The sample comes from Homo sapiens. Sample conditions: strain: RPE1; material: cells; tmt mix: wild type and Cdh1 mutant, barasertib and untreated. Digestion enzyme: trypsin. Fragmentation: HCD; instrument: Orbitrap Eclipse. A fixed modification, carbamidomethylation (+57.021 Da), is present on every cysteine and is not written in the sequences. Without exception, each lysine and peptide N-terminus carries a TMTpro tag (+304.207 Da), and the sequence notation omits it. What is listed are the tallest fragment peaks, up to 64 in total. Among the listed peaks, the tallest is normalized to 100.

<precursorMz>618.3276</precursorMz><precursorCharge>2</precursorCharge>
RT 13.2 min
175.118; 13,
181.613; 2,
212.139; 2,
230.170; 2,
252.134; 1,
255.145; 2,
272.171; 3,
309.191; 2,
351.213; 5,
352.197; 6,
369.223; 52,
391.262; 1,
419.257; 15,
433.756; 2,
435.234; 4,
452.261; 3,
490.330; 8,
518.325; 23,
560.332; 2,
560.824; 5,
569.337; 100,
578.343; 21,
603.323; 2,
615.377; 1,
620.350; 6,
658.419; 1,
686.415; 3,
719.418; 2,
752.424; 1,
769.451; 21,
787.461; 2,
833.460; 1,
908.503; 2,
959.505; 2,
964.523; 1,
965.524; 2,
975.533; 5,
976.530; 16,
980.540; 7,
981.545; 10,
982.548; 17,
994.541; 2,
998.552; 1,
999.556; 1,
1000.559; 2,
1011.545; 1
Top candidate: NVPAT[Phospho]PPR
Posterior probability: 99%
Modifications: phosphorylation on T5; Molecular formula: C45[13C]7H88N13[15N]2O17P; Precursor error: +0.9 ppm; Explained intensity: 69%; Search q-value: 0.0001; From protein: SH3-containing GRB2-like protein 3-interacting protein 1 (SGIP1, Q9BQI5); Location: 255-262; Taxon: Homo sapiens
Peak annotations: 175.118 y1, 272.171 y2, 369.223 y3, 419.257 b1, 518.325 b2, 615.377 b3, 686.415 b4, 255.145 y2-NH3, 351.213 y3-H2O, 352.197 y3-NH3, 452.261 y4-H3PO4, 620.350 y6-H3PO4, 719.418 y7-H3PO4, 769.451 b5-H3PO4, 391.262 a1, 490.330 a2, 658.419 a4, 569.337 prec-H3PO4++